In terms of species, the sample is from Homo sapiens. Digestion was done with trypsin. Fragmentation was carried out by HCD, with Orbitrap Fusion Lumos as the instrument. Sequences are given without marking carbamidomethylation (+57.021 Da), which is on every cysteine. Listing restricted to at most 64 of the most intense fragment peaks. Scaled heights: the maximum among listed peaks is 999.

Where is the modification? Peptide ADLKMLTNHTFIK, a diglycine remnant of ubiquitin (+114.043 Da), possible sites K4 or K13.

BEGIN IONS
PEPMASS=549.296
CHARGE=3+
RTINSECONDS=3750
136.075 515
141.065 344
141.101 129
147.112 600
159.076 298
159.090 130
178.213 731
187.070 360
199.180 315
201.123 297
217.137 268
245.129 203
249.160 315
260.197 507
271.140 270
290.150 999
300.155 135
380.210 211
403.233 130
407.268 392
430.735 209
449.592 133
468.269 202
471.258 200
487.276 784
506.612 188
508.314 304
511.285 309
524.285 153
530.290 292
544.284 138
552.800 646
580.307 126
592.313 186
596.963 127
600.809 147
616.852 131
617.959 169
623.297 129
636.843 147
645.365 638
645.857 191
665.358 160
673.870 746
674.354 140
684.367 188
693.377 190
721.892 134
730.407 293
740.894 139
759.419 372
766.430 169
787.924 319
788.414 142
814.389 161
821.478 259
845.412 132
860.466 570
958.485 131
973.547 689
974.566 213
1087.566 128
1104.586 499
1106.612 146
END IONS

Site: K4. Peptide: ADLK(gg)MLTNHTFIK. y8(2+) at 487.276, y9(2+) at 552.800 and y8 at 973.547 can be matched with the modification on K4, but not with it on K13.

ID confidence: firm
Peak identities: 147.112 is y1, 260.197 is y2, 407.268 is y3, 508.314 is y4, 645.365 is y5, 759.419 is y6, 380.210 is y6(2+), 860.466 is y7, 430.735 is y7(2+), 973.547 is y8, 487.276 is y8(2+), 1104.586 is y9, 552.800 is y9(2+), 673.870 is y10(2+), 730.407 is y11(2+), 787.924 is y12(2+), 187.070 is b2, 300.155 is b3, 1087.566 is y9-NH3, 544.284 is y9-NH3(2+), 665.358 is y10-NH3(2+), 721.892 is y11-NH3(2+), 524.285 is b4-H2O, 159.076 is a2, 471.258 is internal DLK(gg)